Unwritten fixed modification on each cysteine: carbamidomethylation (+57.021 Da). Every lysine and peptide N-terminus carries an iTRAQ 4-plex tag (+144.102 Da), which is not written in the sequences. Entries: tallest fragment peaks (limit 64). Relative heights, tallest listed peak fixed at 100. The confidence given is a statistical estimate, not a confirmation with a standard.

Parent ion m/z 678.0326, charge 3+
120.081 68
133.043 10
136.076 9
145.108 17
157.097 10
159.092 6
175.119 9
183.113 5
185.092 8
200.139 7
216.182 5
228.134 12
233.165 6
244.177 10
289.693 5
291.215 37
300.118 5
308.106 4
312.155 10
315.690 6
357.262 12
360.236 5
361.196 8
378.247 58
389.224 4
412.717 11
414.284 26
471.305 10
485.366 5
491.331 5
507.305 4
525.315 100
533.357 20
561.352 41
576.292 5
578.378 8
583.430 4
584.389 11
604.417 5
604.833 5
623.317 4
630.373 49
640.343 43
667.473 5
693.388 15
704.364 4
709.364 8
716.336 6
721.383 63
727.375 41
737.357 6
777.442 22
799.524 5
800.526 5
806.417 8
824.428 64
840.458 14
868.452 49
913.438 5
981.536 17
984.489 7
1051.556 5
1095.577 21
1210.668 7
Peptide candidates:
* VLGFCFLNLPSN[+0.9840]FSK [0.99]
PTMs: deamidation on N12 | Share of listed intensity explained: 77% | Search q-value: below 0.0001 | Protein: Sodium/potassium-transporting ATPase subunit alpha-4 (Atp1a4, Q9WV27) | Position in protein: 562-576 | Taxon: Mus musculus | Neutral mass: 2031.076 Da | Stretches of unproven order: none
Fragment assignments:
mz,ion
525.315,y3
120.081,Imm-F
824.428,y6
721.383,b5
378.247,y2
868.452,b6
640.343,y4
561.352,b4
727.375,y5
291.215,y1
414.284,b3
1095.577,b8
533.357,a4
981.536,b7
145.108,intact tag
693.388,a5
840.458,a6
228.134,internal LN
357.262,b2
412.717,y6++
244.177,b1
157.097,internal PS-CO
133.043,Imm-C(cam)
806.417,y6-H2O
185.092,internal PS
709.364,y5-H2O
200.139,internal LN-CO
300.118,internal PSN[+0.9840]
216.182,a1
1051.556,y8
360.236,y2-H2O
507.305,y3-H2O
308.106,internal FC
623.317,y4-NH3

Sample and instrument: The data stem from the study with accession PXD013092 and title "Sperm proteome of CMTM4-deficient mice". The biological material was derived from Mus musculus. Enzyme: trypsin. The data come from Q Exactive.